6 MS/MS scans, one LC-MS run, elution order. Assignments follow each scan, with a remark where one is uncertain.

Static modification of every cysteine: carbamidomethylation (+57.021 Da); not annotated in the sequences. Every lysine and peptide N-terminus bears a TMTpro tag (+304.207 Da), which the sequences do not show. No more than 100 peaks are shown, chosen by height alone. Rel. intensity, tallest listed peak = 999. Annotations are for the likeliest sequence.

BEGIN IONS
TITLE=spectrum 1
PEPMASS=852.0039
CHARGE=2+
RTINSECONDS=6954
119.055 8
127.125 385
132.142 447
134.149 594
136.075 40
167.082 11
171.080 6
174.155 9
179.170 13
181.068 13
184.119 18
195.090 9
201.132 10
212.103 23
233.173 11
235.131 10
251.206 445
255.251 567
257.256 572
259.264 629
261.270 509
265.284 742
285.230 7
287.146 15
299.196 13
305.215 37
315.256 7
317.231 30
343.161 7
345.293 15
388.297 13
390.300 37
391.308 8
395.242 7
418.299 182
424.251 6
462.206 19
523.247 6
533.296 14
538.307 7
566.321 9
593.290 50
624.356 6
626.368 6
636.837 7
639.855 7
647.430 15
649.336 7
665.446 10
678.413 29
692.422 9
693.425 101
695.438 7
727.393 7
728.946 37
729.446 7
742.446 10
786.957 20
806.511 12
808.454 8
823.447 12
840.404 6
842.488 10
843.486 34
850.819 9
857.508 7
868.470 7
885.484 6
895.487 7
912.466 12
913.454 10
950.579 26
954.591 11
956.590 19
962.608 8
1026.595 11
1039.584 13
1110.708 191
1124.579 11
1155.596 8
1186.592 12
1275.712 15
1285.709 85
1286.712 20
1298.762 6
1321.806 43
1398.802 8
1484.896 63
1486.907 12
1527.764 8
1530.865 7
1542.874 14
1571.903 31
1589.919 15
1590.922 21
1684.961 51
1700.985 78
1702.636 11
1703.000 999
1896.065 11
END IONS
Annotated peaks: y5 (593.290), y8 (1285.709), b1 (418.299), b3 (678.413), b4 (1110.708), b6 (1321.806), b8 (1571.903), a1 (390.300), parent-NH3²⁺ (843.486), parent (1703.000), imm. Y (136.075), whole tag (305.215), tag reporter (127.125), tag reporter (132.142), tag reporter (134.149), y8+i (1286.712)
Likeliest peptide: IPYKPNYSL
Confidence: 0.80

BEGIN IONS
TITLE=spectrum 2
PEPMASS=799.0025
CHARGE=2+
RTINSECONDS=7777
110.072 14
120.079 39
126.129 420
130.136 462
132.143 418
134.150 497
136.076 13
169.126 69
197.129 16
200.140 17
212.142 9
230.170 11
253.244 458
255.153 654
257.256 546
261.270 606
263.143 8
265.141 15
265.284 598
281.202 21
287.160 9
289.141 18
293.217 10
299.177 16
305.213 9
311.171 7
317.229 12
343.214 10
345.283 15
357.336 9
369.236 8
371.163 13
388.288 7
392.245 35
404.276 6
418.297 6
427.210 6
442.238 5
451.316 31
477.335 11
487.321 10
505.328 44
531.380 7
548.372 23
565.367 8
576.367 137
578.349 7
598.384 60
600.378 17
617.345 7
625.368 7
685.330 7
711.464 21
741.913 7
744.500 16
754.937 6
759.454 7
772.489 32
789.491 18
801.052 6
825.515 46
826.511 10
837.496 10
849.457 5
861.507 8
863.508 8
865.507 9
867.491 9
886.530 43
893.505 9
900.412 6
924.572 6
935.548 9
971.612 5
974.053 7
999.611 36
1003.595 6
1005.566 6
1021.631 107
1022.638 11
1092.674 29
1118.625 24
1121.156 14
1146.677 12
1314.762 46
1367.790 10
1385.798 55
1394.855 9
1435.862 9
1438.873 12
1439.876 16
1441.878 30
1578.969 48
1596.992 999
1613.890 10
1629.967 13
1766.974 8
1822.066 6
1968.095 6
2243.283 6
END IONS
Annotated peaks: y1 (451.316), y2 (598.384), y3 (711.464), y4 (825.515), y5 (924.572), y6 (1021.631), y7 (1092.674), b1 (392.245), b2 (505.328), b3 (576.367), b5 (772.489), b6 (886.530), b7 (999.611), b8 (1146.677), b2-H2O (487.321), a2 (477.335), a3 (548.372), a7 (971.612), parent (1596.992), imm. F (120.079), whole tag (305.213), tag reporter (126.129), tag reporter (130.136), tag reporter (132.143), tag reporter (134.150), y4+i (826.511), y6+i (1022.638)
Likeliest peptide: SLAPVNIFK
Confidence: 0.90

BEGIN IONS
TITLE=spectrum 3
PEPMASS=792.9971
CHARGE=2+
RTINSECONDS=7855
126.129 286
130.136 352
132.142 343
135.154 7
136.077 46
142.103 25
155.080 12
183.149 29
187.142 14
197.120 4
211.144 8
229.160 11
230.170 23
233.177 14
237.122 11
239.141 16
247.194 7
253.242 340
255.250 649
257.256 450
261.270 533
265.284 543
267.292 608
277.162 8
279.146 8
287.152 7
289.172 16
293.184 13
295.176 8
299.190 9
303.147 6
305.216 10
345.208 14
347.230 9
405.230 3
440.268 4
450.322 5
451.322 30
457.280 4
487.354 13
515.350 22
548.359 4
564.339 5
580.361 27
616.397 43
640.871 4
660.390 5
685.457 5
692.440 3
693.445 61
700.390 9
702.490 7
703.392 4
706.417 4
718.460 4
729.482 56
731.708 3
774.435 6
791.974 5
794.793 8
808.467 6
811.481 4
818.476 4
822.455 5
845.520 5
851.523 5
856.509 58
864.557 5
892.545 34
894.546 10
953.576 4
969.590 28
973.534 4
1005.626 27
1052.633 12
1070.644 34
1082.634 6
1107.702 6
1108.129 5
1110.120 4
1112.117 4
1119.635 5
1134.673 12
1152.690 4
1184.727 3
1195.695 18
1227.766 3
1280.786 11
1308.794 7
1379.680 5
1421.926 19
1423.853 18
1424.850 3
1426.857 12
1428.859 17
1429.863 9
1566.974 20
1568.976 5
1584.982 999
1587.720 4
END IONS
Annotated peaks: y1 (451.322), y2 (580.361), y3 (693.445), y4 (856.509), y5 (969.590), y6 (1070.644), b2 (515.350), b3 (616.397), b4 (729.482), b5 (892.545), b6 (1005.626), b7 (1134.673), y6-H2O (1052.633), a2 (487.354), parent (1584.982), imm. Y (136.077), whole tag (305.216), tag reporter (126.129), tag reporter (130.136), tag reporter (132.142), tag reporter (135.154)
Likeliest peptide: PITLYLEK
Confidence: 0.90

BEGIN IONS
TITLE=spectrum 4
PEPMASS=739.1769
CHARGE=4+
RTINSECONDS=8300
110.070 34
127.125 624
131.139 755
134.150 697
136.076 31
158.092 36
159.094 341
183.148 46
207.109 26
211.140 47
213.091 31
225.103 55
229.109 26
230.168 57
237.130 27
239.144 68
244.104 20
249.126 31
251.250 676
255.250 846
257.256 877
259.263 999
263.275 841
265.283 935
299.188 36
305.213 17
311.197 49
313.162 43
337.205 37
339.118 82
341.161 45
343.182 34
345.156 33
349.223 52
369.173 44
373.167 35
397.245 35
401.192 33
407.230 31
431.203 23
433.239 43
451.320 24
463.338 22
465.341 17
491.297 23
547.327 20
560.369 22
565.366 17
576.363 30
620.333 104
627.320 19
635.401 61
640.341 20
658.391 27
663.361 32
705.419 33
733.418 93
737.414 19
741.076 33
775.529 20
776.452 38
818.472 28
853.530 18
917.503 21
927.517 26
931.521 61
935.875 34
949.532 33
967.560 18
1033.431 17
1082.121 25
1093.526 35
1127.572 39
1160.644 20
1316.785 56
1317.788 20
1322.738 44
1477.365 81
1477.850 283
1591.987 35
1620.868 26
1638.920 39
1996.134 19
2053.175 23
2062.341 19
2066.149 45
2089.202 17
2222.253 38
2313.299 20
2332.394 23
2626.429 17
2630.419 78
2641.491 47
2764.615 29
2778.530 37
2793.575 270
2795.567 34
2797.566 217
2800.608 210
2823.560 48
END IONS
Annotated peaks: y1 (451.320), y3 (635.401), y8²⁺ (658.391), b1 (491.297), b2 (620.333), b3 (733.418), b6 (1093.526), b8 (1638.920), a3 (705.419), imm. W (159.094), whole tag (305.213), tag reporter (127.125), tag reporter (131.139), tag reporter (134.150)
Likeliest peptide: WELMNDIKPIWQRPSK
Confidence: 0.80

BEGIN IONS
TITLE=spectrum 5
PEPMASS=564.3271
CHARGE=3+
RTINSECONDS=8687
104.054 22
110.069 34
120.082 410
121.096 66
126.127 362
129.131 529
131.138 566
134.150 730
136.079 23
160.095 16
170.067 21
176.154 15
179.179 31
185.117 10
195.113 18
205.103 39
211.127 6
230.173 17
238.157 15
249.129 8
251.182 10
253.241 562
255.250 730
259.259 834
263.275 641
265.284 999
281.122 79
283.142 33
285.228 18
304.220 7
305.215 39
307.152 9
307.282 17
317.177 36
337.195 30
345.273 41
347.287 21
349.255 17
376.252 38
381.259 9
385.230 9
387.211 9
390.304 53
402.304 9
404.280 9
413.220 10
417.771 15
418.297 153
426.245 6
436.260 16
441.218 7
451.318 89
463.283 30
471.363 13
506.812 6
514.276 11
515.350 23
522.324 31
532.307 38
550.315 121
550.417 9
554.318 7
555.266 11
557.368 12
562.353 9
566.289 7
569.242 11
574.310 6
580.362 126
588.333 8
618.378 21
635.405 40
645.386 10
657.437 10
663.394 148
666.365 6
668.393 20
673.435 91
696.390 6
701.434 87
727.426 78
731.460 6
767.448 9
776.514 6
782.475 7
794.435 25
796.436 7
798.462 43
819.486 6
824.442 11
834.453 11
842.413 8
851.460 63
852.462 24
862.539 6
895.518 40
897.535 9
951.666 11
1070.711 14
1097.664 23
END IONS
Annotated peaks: y1 (451.318), y2 (580.362), y3 (727.426), y5 (897.535), b1 (376.252), b2 (463.283), b3 (550.315), b4 (663.394), b5 (794.435), b6 (851.460), y2-H2O (562.353), b3-H2O (532.307), b4-H2O (645.386), a3 (522.324), a4 (635.405), imm. M (104.054), imm. F (120.082), whole tag (305.215), tag reporter (126.127), tag reporter (129.131), tag reporter (131.138), tag reporter (134.150), b6+i (852.462)
Likeliest peptide: ASSLMGLFEK
Confidence: 0.98

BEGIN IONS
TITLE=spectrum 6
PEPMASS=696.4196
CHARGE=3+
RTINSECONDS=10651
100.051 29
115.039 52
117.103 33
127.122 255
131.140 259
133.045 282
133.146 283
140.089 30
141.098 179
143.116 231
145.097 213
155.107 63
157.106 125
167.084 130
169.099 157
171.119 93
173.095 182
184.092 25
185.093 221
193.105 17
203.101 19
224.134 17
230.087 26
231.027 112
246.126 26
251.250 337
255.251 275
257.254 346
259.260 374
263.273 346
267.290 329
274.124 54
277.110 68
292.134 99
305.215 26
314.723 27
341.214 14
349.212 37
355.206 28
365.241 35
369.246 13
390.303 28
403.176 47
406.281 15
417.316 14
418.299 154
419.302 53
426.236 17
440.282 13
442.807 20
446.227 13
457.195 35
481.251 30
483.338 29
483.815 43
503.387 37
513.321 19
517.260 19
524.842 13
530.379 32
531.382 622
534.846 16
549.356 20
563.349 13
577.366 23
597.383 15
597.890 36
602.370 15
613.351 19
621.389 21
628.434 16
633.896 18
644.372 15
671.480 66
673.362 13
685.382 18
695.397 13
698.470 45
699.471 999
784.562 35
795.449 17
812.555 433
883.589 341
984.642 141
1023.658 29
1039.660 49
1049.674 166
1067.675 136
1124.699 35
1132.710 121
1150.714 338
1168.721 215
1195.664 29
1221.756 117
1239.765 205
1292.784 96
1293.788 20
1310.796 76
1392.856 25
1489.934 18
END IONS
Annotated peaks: y2 (292.134), b1 (418.299), b2 (531.382), b3 (628.434), b4 (699.471), b5 (812.555), b6 (883.589), b7 (984.642), y2-H2O (274.124), b8-H2O (1067.675), b9-H2O (1168.721), b10-H2O (1239.765), b11-H2O (1310.796), a1 (390.303), a2 (503.387), a4 (671.480), a5 (784.562), VVGL internal (369.246), whole tag (305.215), tag reporter (127.122), tag reporter (131.140), tag reporter (133.146), b1+i (419.302)
Likeliest peptide: IIPAIATTTAAVVGLVCL
Confidence: 0.90

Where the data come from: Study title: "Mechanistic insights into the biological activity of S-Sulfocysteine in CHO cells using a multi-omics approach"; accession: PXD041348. Sample: Cricetulus griseus. Recorded for this sample: run type: fraction series; strain: CHO-K1 GS; material: cells; extract: tryptic peptides, high pH reversed-phase fraction; fraction: fraction 4. The protease here was trypsin. Mass spectrometer used: timsTOF Pro.